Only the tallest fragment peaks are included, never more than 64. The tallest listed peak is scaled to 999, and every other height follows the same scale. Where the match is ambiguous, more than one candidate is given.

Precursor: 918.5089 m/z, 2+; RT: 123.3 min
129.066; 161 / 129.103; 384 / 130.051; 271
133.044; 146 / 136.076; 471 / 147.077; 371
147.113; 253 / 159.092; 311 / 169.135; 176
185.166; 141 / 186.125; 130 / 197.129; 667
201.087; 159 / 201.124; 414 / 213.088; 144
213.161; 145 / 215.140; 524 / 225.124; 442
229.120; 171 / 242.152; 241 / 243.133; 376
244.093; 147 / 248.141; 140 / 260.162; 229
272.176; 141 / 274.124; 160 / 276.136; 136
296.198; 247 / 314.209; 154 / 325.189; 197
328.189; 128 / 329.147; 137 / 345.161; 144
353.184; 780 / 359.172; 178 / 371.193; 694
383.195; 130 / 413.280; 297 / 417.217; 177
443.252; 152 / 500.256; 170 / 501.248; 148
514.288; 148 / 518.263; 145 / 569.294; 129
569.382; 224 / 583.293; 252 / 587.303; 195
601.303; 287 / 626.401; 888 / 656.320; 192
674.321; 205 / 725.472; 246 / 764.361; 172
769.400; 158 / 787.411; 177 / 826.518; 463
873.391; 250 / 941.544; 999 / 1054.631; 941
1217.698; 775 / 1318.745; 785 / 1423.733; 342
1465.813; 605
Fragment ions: y4+ = 413.280, y5+ = 569.382, y6+ = 626.401, y7+ = 725.472, y8+ = 826.518, y9+ = 941.544, y10+ = 1054.631, y11+ = 1217.698, y12+ = 1318.745, y13+ = 1465.813, b2+ = 243.133, b3+ = 371.193, b4+ = 518.263, b12+ = 1423.733, b2-H2O+ = 225.124, b3-H2O+ = 353.184, b4-H2O+ = 500.256, b5-H2O+ = 601.303, b6-H2O+ = 764.361, a2+ = 215.140, int. PV-CO = 169.135, int. PV = 197.129, int. TV = 201.124, int. LD = 229.120, int. LQ = 242.152, int. QF-CO = 248.141, int. QF = 276.136, int. PVV = 296.198, Y immonium = 136.076
Ranked matches: {"ELQFTYLDTVGRPVVV": 0.98}
Error: +11.1 ppm | Share of listed intensity explained: 66% | Bond coverage: 11 of 15 | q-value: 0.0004 | Protein: Dolichyl-diphosphooligosaccharide--protein glycosyltransferase subunit 1 (NEMVEDRAFT_v1g241029, A7RVR9) | Protein positions: 390-405 | Measured neutral mass: 1835.003 Da | Residues the ladder does not order: E1-L2, P13-V16

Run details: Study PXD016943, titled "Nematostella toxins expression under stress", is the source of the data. The origin of the sample is Nematostella vectensis. Conditions of this sample: material: whole polyps (3 females pooled); strain: North Carolina population; treatment: control (20 °C, normal conditions). The proteins were cleaved with trypsin. Precursors were fragmented using HCD; instrument: Q Exactive.